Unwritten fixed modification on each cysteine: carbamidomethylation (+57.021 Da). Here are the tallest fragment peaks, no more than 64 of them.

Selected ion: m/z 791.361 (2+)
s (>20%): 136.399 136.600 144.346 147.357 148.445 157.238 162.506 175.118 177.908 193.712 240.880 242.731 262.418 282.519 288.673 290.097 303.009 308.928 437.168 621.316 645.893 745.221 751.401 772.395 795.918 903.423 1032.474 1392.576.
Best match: SSDFIEMFLSSYR
Estimated confidence: 0.99
Mods: none
Elemental formula: C71H104N16O23S
Monoisotopic mass: 1580.7181 Da
Explained intensity: 28%
From protein: Histidine ammonia-lyase (Fjoh_2576, A5FGR0)
Protein positions: 475-487
Neutral mass: 1580.707 Da
Residues whose order the peaks leave open: S1-D3, E6-M7, F8-Y12
Assigned peaks: y1+ 175.118, b3+ 290.097, b4+ 437.168, y6+ 772.395, y8+ 1032.474

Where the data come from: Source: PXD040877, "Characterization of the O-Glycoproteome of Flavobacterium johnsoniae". The biological source of the sample is Flavobacterium johnsoniae UW101. Conditions of this sample: strain: UW101; material: soluble fraction; extract: SDS-PAGE gel bands, trypsin digest. Proteins were subjected to digestion with trypsin. MS/MS acquired on Orbitrap Fusion Lumos.